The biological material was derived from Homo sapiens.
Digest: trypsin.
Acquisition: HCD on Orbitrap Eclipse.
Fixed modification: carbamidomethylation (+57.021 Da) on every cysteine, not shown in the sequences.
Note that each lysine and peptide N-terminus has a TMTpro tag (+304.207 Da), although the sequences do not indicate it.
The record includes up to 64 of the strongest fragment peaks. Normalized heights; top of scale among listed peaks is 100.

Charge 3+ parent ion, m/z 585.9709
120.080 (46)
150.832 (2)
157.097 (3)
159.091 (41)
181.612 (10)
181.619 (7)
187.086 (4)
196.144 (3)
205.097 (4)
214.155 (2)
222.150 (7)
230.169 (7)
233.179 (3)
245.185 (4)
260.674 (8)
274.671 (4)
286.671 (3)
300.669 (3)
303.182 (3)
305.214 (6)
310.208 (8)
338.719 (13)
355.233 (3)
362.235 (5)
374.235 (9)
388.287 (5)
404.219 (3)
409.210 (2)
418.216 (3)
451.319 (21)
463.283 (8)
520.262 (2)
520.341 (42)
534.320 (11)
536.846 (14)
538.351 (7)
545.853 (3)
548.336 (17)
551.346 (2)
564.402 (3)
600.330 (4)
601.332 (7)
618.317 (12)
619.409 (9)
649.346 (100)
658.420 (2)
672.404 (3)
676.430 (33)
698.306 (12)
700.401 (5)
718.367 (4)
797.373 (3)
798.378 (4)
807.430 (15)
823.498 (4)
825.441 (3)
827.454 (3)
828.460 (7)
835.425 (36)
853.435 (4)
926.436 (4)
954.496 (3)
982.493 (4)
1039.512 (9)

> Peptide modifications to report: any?
Yes. To report: phosphorylation on S9.

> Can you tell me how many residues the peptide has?
The peptide is 10 residues long.

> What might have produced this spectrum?
  GTADWFGVS[Phospho]K (confidence 99%)

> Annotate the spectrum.
- 649.35: b4
- 120.08: Imm-F
- 520.34: y2-H3PO4
- 159.09: Imm-W
- 835.43: b5
- 676.43: y4-H3PO4
- 451.32: y1
- 807.43: a5
- 338.72: y4-H3PO4²⁺
- 618.32: y2
- 534.32: b3
- 1039.51: b7
- 619.41: y3-H3PO4
- 310.21: y3-H3PO4²⁺
- 463.28: b2
- 260.67: y2-H3PO4²⁺
- 305.21: whole tag
- 362.24: b1
- 982.49: b6
- 823.50: y5-H3PO4
- 205.10: int. FG
- 954.50: a6
- 157.10: int. GV

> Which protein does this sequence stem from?
Inactive rhomboid protein 1 (RHBDF1, Q96CC6), residues 84 to 93.

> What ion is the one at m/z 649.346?
It is b4 at m/z 649.346: the first 4 residues (GTAD), charge 1+.

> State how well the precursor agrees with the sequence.
The calculated value is m/z 585.9703, and the resulting error is +1.1 ppm.